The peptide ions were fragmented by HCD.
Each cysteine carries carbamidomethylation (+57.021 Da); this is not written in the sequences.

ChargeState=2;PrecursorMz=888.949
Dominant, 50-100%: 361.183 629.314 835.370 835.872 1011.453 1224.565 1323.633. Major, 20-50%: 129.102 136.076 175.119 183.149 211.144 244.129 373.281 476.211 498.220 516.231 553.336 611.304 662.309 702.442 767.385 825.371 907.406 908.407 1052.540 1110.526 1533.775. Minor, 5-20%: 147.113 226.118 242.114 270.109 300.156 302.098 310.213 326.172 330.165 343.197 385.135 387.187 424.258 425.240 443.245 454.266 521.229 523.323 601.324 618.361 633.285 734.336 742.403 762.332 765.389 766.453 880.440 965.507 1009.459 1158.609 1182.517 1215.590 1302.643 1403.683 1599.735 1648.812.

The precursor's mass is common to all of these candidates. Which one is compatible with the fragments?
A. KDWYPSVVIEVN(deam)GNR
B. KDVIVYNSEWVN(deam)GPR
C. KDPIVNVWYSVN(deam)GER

Selected: C, KDPIVNVWYSVN(deam)GER.

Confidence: firm
Assignments: 175.119 [y(1) +R], 361.183 [y(3) +GE], 476.211 [y(4) +N(deam)], 662.309 [y(6) +SV], 825.371 [y(7) +Y], 1011.453 [y(8) +W], 1110.526 [y(9) +V], 1224.565 [y(10) +N], 1323.633 [y(11) +V], 1533.775 [y(13) +PI], 767.385 [y(13)^2+], 1648.812 [y(14) +D], 244.129 [b(2) +KD], 454.266 [b(4) +PI], 553.336 [b(5) +V], 766.453 [b(7) +NV], 226.118 [b(2)-18], 880.440 [precursor-17^2+], 302.098 [int N(deam)GE], 310.213 [int PIV], 326.172 [int DPI], 424.258 [int PIVN], 425.240 [int DPIV], 523.323 [int PIVNV], 136.076 [Imm-Y]